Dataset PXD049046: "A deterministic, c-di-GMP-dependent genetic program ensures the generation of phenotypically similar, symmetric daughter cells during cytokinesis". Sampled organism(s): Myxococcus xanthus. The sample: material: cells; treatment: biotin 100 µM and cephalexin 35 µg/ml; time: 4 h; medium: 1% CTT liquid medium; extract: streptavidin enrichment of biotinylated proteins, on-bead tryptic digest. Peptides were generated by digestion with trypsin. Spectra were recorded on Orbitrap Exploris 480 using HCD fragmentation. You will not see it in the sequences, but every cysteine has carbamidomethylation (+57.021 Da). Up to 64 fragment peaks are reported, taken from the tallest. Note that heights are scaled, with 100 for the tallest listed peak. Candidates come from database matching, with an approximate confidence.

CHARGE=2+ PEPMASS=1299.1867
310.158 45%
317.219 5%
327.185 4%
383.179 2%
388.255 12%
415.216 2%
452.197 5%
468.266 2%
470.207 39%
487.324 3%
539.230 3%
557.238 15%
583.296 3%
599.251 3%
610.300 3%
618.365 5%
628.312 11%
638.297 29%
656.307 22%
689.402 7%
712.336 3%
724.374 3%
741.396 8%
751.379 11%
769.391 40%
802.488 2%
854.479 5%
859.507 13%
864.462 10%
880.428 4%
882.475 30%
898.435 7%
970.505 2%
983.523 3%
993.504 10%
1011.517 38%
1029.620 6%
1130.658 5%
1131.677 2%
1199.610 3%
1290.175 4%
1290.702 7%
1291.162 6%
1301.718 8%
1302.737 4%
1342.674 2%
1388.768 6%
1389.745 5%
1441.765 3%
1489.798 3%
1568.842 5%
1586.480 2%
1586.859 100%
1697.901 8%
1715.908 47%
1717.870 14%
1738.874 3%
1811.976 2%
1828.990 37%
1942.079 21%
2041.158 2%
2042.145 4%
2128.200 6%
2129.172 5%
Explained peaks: [(317.219, "y3"), (327.185, "a1"), (388.255, "y4"), (415.216, "DSVI internal"), (452.197, "b2-H2O"), (470.207, "b2"), (487.324, "y5"), (539.230, "b3-H2O"), (557.238, "b3"), (618.365, "y6"), (628.312, "a4"), (638.297, "b4-H2O"), (656.307, "b4"), (689.402, "y7"), (741.396, "a5"), (751.379, "b5-H2O"), (769.391, "b5"), (802.488, "y8"), (854.479, "a6"), (859.507, "y9"), (864.462, "b6-H2O"), (882.475, "b6"), (983.523, "a7"), (993.504, "b7-H2O"), (1011.517, "b7"), (1029.620, "y11"), (1130.658, "y12"), (1290.175, "prec-H2O++"), (1301.718, "y14"), (1388.768, "y15"), (1489.798, "y16"), (1568.842, "y17-H2O"), (1586.859, "y17"), (1697.901, "y18-H2O"), (1715.908, "y18"), (1738.874, "b15"), (1811.976, "y19-NH3"), (1828.990, "y19"), (1942.079, "y20"), (2041.158, "y21"), (2042.145, "y21 iso1")]
Shortlist:
  K(+226.08)DSVIIEPTSGNTGIGLAMVAAVK (prob. 90%)
Chemical formula: C113H193N29O36S2
Calculated monoisotopic mass: 2596.3604 Da
Precursor mass error: -0.6 ppm
Precursor neutral mass: 2596.359 Da
Order not shown by the fragments: K1-D2, G11-N12, G14-I15, A22-K24